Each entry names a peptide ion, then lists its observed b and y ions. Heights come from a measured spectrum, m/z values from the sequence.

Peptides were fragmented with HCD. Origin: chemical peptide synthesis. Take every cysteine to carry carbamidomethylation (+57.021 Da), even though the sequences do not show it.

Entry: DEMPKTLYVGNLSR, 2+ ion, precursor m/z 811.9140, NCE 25
175.119 17 y1
245.077 18 b2
546.299 10 y5
624.359 100 y11 2+
645.368 8 y6
689.879 45 y12 2+
754.401 68 y13 2+
808.431 20 y7
921.515 19 y8
1022.563 28 y9
1150.658 10 y10
1247.711 21 y11

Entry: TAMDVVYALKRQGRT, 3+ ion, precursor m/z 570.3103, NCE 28
120.066 7 y1
173.092 32 b2
304.133 2 b3
373.225 1 y6 2+
419.159 5 b4
429.767 1 y7 2+
465.286 3 y8 2+
518.228 2 b5
546.817 17 y9 2+
596.352 30 y10 2+
645.886 24 y11 2+
703.399 59 y12 2+
768.919 100 y13 2+
795.433 2 b14 2+
804.438 13 y14 2+

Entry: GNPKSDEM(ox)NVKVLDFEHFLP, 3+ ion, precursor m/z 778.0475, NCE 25
116.071 46 y1
172.072 15 b2
229.155 52 y2
495.203 20 b9 2+
658.319 20 b12 2+
772.375 100 b14 2+
910.430 96 b16 2+
978.960 50 b17 2+
1052.494 72 b18 2+
1088.468 18 b10
1109.036 68 b19 2+
1116.572 18 y9

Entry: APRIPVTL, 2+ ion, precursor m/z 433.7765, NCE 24
132.102 28 y1
233.150 62 y2
268.171 14 b5 2+
317.705 5 b6 2+
325.198 1 b3
332.218 1 y3
368.229 26 b7 2+
398.258 2 y7 2+
429.271 3 y4
438.282 8 b4
535.335 1 b5
634.404 100 b6
698.456 1 y6
735.451 44 b7
795.509 1 y7

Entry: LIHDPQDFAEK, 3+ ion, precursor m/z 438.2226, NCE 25
147.113 36 y1
227.175 7 b2
240.134 29 b4 2+
247.634 9 y4 2+
276.155 12 y2
288.661 5 b5 2+
347.193 49 y3
352.690 23 b6 2+
364.234 10 b3
410.203 32 b7 2+
417.703 94 y7 2+
479.261 89 b4
494.261 58 y4
543.746 23 y9 2+
576.314 10 b5
600.288 32 y10 2+
609.288 100 y5
704.373 8 b6
737.346 9 y6
819.400 20 b7
834.399 10 y7
949.426 8 y8

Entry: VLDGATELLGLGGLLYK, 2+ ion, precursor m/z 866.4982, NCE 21
147.113 16 y1
213.160 14 b2
310.176 27 y2
328.187 8 b3
423.260 16 y3
456.245 19 b5
557.293 11 b6
593.366 14 y5
650.387 51 y6
686.336 17 b7
760.422 11 y15 2+
763.471 16 y7
799.420 24 b8
820.493 100 y8
912.504 51 b9
933.577 47 y9
969.525 23 b10
1046.661 26 y10
1082.609 21 b11
1139.631 8 b12
1175.703 17 y11
1276.751 39 y12
1422.820 9 b15
1519.837 11 y15

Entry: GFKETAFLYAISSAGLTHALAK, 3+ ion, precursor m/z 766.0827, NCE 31
147.113 16 y1
205.097 3 b2
218.150 14 y2
331.234 8 y3
333.192 7 b3
377.235 2 y7 2+
391.198 2 b7 2+
402.271 12 y4
405.745 12 y8 2+
441.264 10 y9 2+
447.740 12 b8 2+
462.235 16 b4
484.780 13 y10 2+
528.296 21 y11 2+
529.271 24 b9 2+
539.330 18 y5
563.282 11 b5
564.790 19 b10 2+
584.838 11 y12 2+
620.356 6 y13 2+
621.332 6 b11 2+
634.320 13 b6
640.378 25 y6
664.848 3 b12 2+
701.888 8 y14 2+
708.364 3 b13 2+
753.462 10 y7
758.430 3 y15 2+
781.388 24 b7
810.483 65 y8
831.964 3 y16 2+
867.483 7 y17 2+
881.520 35 y9
894.472 51 b8
918.007 5 y18 2+
968.552 46 y10
982.528 9 y19 2+
983.507 8 b19 2+
1046.575 5 y20 2+
1055.584 100 y11
1128.572 44 b10
1168.668 22 y12
1239.706 18 y13
1402.769 9 y14
1486.758 2 b14